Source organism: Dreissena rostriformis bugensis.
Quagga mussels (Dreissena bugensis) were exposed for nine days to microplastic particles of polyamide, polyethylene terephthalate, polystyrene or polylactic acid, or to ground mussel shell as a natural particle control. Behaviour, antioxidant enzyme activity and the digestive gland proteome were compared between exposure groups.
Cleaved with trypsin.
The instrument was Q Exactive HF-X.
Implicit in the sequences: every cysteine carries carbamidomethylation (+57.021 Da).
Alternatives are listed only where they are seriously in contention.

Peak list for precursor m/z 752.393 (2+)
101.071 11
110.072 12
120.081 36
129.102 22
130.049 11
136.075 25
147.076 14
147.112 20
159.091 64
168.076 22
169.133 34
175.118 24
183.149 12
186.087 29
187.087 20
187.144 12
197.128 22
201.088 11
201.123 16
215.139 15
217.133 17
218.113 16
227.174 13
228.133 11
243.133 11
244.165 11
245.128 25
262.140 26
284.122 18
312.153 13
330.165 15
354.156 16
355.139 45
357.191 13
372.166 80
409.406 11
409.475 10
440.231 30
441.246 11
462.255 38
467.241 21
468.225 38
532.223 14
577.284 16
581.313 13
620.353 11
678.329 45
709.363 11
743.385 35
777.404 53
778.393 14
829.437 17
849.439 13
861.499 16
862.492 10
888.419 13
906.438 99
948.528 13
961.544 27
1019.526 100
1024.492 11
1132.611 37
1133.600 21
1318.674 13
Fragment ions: 101.071 -> a1+, 129.102 -> y1-H2O+, 147.112 -> y1+, 159.091 -> imm. W, 168.076 -> b2-H2O+, 186.087 -> b2+, 201.123 -> internal VT, 215.139 -> internal LE-CO, 227.174 -> internal LL, 243.133 -> internal LE, 262.140 -> y2+, 312.153 -> internal EVT-H2O, 330.165 -> internal EVT, 354.156 -> b3-H2O+, 355.139 -> b3-NH3+, 357.191 -> internal GWL, 372.166 -> b3+, 462.255 -> y4+, 467.241 -> b4-H2O+, 468.225 -> b4-NH3+, 577.284 -> y5+, 581.313 -> b5-NH3+, 678.329 -> y6+, 709.363 -> b6-H2O+, 743.385 -> p-H2O++, 777.404 -> y7+, 888.419 -> y8-H2O+, 906.438 -> y8+, 1019.526 -> y9+, 1132.611 -> y10+, 1318.674 -> y11+
Peptide candidates:
1. QGWLLEVTDSLDK: 0.90
Modified residues: none
Intensity explained: 63%
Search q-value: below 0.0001
From protein: Urocanate hydratase (DPMN_005635, A0A9D4MSN1)
Position in protein: 283-295